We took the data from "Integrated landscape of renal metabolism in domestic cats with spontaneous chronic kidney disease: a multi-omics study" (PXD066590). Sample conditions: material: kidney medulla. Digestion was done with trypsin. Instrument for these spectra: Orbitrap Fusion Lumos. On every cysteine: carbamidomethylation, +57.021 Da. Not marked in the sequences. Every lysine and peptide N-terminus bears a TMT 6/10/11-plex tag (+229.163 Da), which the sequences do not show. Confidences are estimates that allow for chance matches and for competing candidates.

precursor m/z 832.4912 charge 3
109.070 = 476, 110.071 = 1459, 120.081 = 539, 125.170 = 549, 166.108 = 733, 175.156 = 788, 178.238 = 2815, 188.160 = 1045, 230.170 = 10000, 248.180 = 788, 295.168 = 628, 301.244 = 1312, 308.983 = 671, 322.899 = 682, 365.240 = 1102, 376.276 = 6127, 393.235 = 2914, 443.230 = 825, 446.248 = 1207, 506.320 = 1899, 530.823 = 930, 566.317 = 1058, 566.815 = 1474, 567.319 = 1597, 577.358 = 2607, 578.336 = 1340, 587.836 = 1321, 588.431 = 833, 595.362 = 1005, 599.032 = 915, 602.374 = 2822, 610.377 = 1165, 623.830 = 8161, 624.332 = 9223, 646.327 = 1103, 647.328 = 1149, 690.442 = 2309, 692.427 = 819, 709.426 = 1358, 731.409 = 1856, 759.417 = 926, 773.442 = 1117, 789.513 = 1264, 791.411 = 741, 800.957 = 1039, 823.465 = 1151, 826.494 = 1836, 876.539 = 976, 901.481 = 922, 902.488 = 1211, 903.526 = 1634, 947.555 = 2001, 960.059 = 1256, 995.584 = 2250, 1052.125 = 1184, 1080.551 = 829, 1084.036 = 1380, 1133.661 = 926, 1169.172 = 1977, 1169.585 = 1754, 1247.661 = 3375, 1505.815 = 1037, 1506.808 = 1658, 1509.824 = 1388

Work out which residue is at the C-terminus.
Lysine (K).

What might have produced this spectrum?
YIAIVSTTVETKEPEK, confident

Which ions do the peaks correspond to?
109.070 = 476 n/a, 110.071 = 1459 n/a, 120.081 = 539 n/a, 125.170 = 549 n/a, 166.108 = 733 n/a, 175.156 = 788 n/a, 178.238 = 2815 n/a, 188.160 = 1045 n/a, 230.170 = 10000 tag ion, 248.180 = 788 n/a, 295.168 = 628 n/a, 301.244 = 1312 n/a, 308.983 = 671 n/a, 322.899 = 682 n/a, 365.240 = 1102 a1, 376.276 = 6127 y1, 393.235 = 2914 b1, 443.230 = 825 n/a, 446.248 = 1207 n/a, 506.320 = 1899 b2, 530.823 = 930 n/a, 566.317 = 1058 n/a, 566.815 = 1474 n/a, 567.319 = 1597 n/a, 577.358 = 2607 b3, 578.336 = 1340 n/a, 587.836 = 1321 n/a, 588.431 = 833 n/a, 595.362 = 1005 y6^2+, 599.032 = 915 n/a, 602.374 = 2822 y3, 610.377 = 1165 n/a, 623.830 = 8161 n/a, 624.332 = 9223 n/a, 646.327 = 1103 n/a, 647.328 = 1149 n/a, 690.442 = 2309 b4, 692.427 = 819 n/a, 709.426 = 1358 y8^2+, 731.409 = 1856 y4, 759.417 = 926 n/a, 773.442 = 1117 n/a, 789.513 = 1264 b5, 791.411 = 741 n/a, 800.957 = 1039 n/a, 823.465 = 1151 n/a, 826.494 = 1836 precursor-18^3+, 876.539 = 976 b6, 901.481 = 922 n/a, 902.488 = 1211 n/a, 903.526 = 1634 y12^2+, 947.555 = 2001 b13^2+, 960.059 = 1256 y13^2+, 995.584 = 2250 y14^2+, 1052.125 = 1184 y15^2+, 1080.551 = 829 n/a, 1084.036 = 1380 n/a, 1133.661 = 926 n/a, 1169.172 = 1977 n/a, 1169.585 = 1754 n/a, 1247.661 = 3375 n/a, 1505.815 = 1037 n/a, 1506.808 = 1658 n/a, 1509.824 = 1388 n/a

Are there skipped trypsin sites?
The sequence shows 1: after K12.

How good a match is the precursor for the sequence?
Since the calculated m/z is 832.4907, the error works out to +0.6 ppm.